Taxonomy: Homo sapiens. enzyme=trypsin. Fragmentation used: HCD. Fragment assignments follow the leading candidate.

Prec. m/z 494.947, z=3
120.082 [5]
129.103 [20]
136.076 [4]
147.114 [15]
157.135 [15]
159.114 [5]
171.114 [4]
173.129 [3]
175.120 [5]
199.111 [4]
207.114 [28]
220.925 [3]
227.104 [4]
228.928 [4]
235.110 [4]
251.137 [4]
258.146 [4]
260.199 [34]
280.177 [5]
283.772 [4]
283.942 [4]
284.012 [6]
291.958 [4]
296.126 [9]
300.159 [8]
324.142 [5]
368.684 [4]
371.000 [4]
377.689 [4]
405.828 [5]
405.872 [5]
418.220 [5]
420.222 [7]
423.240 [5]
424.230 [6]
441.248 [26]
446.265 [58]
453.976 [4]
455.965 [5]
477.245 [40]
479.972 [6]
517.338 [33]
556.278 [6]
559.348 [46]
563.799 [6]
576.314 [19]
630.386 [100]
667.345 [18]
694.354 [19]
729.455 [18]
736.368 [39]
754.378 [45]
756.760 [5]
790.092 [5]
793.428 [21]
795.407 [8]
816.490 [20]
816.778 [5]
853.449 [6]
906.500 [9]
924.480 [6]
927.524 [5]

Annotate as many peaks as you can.
129.103 (y1-H2O); 147.114 (y1); 171.114 (VA internal); 199.111 (PT internal); 227.104 (PE internal); 258.146 (SVA internal); 260.199 (y2); 280.177 (y5^2); 300.159 (IGE internal); 368.684 (b7-H2O^2); 377.689 (b7^2); 418.220 (b8-H2O^2); 423.240 (b4-H2O); 441.248 (b4); 446.265 (y4); 559.348 (y5); 563.799 (y11-NH3^2); 630.386 (y6); 667.345 (b6); 729.455 (y7); 736.368 (b7-H2O); 754.378 (b7); 816.490 (y8); 853.449 (b8); 924.480 (b9); 927.524 (y9-H2O)

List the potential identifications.
KNPTPESVAIGELK - 99%

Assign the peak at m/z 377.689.
It is b7^2 at m/z 377.689: the first 7 residues (KNPTPES), charge 2+.

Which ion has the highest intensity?
m/z: 630.386 | Ion: y6 | Description: the last 6 residues (AIGELK), charge 1+

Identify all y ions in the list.
y1, y2, y4, y5, y6, y7 and y8.

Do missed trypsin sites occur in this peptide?
1: after K1.